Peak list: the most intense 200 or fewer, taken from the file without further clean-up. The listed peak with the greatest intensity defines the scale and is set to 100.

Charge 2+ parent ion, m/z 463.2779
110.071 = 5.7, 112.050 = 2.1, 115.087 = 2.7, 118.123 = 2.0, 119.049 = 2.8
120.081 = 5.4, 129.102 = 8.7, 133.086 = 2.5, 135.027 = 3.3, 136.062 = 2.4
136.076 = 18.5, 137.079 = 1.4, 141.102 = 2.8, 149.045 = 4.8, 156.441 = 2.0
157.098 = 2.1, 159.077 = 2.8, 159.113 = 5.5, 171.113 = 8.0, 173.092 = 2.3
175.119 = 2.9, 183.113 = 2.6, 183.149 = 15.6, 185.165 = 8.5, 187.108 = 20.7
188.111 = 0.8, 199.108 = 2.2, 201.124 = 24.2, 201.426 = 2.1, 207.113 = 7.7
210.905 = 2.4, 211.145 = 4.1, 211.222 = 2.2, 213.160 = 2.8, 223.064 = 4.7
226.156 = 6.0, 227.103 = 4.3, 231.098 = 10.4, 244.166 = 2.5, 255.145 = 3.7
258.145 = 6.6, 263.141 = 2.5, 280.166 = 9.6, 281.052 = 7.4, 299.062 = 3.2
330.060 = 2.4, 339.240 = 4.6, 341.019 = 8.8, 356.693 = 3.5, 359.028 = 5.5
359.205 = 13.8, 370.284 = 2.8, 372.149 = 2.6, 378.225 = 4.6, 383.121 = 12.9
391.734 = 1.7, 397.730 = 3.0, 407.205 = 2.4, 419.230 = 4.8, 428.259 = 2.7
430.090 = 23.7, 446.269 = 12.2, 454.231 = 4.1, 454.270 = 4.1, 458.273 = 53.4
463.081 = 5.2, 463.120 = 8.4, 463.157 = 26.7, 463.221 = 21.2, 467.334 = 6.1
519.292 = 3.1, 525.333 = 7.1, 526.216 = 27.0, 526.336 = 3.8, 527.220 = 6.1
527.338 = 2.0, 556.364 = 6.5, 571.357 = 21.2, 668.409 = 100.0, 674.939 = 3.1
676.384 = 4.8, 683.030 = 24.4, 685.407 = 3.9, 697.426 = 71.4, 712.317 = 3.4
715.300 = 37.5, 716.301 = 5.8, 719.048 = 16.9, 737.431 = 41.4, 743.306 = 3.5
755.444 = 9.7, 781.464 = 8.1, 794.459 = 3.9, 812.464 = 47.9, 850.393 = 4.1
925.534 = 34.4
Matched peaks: y1 at 175.119, y3 at 359.205, y4 at 458.273, y5 at 571.357, y6 at 668.409, y7 at 755.444, y7^2 at 378.225, y8 at 812.464, b2 at 171.113, b3 at 258.145, y2-NH3 at 255.145, y7-H2O at 737.431, y8-H2O at 794.459, y8-H2O^2 at 397.730, precursor-H2O^2 at 454.270
First choice: IGSPIVSPR (0.99)
PTMs: none | Molecular formula: C41H72N12O12 | Calculated monoisotopic mass: 924.5393 Da | Error: +2.1 ppm | Share of listed intensity explained: 33% | Backbone bonds with an ion: 7 of 8 | Order not shown by the fragments: S7-P8

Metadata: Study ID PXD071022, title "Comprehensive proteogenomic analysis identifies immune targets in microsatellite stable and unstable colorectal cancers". Sample species: Homo sapiens. Recorded for this sample: material: primary tumor tissue (colon); clinical group: colorectal adenocarcinoma; extract: HLA class I peptides (W6/32 immunoprecipitation). The workflow contained no protease digestion step. Which instrument? Orbitrap Ascend.